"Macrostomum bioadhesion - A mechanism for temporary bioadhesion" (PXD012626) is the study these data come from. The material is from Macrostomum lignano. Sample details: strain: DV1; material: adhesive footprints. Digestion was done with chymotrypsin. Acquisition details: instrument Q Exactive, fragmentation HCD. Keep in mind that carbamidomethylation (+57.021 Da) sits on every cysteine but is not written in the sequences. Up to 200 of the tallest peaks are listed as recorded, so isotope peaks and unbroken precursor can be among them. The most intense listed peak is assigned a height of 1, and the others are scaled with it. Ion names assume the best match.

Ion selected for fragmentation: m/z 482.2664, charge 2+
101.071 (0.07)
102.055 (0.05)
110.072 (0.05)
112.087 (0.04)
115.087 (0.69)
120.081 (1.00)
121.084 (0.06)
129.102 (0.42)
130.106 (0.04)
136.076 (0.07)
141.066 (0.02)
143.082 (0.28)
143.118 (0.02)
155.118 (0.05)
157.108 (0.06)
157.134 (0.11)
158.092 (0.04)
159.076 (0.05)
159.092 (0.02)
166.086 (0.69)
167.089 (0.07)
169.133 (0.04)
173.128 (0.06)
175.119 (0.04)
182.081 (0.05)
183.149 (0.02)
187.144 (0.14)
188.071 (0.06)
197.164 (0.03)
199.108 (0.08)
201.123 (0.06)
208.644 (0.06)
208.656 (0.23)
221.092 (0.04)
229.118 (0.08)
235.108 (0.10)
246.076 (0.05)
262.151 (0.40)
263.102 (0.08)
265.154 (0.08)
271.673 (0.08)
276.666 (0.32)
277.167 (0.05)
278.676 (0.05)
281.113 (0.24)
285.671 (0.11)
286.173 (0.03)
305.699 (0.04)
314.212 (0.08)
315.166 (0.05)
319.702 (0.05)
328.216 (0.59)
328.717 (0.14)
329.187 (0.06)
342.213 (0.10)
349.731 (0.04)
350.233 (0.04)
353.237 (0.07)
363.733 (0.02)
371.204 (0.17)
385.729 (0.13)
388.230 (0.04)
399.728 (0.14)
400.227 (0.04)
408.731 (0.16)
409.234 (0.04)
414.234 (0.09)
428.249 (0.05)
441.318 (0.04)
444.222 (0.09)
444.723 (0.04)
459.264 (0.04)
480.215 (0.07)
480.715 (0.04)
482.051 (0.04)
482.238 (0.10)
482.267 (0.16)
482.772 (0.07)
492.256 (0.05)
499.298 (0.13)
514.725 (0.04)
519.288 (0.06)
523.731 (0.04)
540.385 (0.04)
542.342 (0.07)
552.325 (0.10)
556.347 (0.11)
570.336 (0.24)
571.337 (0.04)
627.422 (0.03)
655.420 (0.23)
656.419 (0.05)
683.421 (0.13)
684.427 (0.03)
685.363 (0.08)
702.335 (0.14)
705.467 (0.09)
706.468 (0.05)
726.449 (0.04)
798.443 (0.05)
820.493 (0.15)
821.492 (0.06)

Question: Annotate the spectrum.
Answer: y1 = 166.086, y2 = 281.113, b3 = 371.204, b4 = 499.298, b5 = 570.336, b5++ = 285.671, b6 = 683.421, b6++ = 342.213, b7 = 798.443, b7++ = 399.728, y2-H2O = 263.102, b5-H2O = 552.325, b5-H2O++ = 276.666, a5 = 542.342, parent++ = 482.267, internal DKA = 315.166, internal VDKA = 414.234, internal DKAI = 428.249, imm R-NH3 = 112.087, imm F = 120.081, imm F M+1 = 121.084, y1 M+1 = 167.089, b5-H2O++ M+1 = 277.167, b5++ M+1 = 286.173, b7++ M+1 = 400.227, parent++ M+1 = 482.772, b5 M+1 = 571.337, b6 M+1 = 684.427

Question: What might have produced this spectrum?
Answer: RVDKAIDF 95%